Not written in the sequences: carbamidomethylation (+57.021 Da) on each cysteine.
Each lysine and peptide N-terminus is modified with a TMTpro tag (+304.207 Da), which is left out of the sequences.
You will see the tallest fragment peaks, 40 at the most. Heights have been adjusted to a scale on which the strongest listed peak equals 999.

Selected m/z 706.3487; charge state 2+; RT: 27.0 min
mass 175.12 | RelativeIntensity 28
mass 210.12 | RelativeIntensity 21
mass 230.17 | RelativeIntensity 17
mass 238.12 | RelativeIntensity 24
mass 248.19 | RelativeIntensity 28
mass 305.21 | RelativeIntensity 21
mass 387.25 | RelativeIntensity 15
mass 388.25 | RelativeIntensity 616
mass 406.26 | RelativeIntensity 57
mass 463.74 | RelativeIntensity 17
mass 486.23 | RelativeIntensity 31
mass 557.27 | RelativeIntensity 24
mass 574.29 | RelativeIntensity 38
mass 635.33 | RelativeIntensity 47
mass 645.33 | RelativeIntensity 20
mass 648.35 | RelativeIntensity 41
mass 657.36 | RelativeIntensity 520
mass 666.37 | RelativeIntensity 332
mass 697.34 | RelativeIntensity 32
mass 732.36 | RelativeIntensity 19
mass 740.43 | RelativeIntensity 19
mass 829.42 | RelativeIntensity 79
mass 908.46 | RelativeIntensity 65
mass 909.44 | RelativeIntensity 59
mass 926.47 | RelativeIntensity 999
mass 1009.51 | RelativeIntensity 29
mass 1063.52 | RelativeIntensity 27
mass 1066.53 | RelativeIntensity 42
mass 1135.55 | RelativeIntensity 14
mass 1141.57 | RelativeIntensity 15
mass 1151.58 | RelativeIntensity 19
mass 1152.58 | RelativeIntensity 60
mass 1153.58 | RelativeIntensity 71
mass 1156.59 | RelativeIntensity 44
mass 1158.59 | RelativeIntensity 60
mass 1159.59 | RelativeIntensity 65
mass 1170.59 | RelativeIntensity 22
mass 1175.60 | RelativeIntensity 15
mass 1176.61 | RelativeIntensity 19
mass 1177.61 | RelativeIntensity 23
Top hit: T[Phospho]PPSAPSQSR
Match confidence: 0.99
Next best: nothing close
Monoisotopic mass: 1410.6829 Da | Precursor mass error: -0.0 ppm | Share of listed intensity explained: 53% | Bonds covered: 6 of 9 | From protein: Serine/arginine repetitive matrix protein 2 (SRRM2, Q9UQ35) | Residues the ladder does not order: P6-S9
Marked peaks: 926.47 y(9), 657.36 precursor-H3PO4(2+), 829.42 y(8), 908.46 y(9)-H2O, 909.44 y(9)-NH3, 574.29 y(5), 697.34 precursor-H2O(2+), 486.23 b(1), 175.12 y(1), 557.27 y(5)-NH3, 305.21 tag ion, 645.33 y(6), 740.43 b(5)-H3PO4, 732.36 y(7), 463.74 y(9)(2+)

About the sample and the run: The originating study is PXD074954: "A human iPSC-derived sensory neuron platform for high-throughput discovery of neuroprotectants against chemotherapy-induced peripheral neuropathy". Sampled organism(s): Homo sapiens. Conditions of this sample: run type: fraction series; extract: Fe-NTA phosphopeptide enrichment; fraction: 19. The proteins underwent trypsin digestion. Spectra were acquired by HCD fragmentation; the instrument was Orbitrap Ascend.